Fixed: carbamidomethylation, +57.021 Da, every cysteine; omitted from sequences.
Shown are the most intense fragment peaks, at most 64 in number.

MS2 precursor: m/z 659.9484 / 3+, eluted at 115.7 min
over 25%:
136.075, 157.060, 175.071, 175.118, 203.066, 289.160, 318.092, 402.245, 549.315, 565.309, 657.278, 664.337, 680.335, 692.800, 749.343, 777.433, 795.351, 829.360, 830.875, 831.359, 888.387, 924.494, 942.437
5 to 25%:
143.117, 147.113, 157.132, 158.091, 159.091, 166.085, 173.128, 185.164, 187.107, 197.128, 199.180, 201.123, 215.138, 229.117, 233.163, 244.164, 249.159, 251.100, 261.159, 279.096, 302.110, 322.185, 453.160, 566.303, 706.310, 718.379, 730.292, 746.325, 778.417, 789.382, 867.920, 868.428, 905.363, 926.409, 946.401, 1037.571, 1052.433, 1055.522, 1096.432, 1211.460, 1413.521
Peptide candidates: not identified
Neutral mass: 1976.823 Da

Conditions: For digestion, trypsin was used.